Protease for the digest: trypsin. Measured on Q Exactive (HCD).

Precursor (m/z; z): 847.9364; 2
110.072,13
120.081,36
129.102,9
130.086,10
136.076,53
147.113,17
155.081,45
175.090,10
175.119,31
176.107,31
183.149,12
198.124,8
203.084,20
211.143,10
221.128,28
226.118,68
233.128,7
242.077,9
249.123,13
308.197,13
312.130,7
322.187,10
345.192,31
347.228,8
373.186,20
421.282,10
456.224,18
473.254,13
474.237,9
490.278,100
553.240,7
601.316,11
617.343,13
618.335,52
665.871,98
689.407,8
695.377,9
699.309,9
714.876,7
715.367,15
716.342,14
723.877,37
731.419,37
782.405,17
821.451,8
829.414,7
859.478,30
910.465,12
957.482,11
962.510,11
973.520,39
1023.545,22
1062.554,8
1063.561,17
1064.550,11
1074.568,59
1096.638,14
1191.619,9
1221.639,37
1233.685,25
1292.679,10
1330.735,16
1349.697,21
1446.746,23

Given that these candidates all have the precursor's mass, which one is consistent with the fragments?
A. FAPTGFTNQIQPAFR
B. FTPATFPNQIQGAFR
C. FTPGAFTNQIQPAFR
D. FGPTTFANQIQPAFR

C, which is FTPGAFTNQIQPAFR. The b and y ions that match come to 10 for A, 6 for B, 15 for C and 9 for D.

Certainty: 0.99
Annotated peaks:
120.081: F immonium
155.081: internal-PG
175.119: y1+
198.124: internal-QP-CO
221.128: a2+
226.118: internal-QP
249.123: b2+
322.187: y2+
373.186: internal-PGAF
456.224: b5-H2O+
473.254: y4-NH3+
474.237: b5+
490.278: y4+
618.335: y5+
714.876: y13-H2O++
715.367: y13-NH3++
723.877: y13++
731.419: y6+
859.478: y7+
973.520: y8+
1074.568: y9+
1221.639: y10+
1292.679: y11+
1349.697: y12+
1446.746: y13+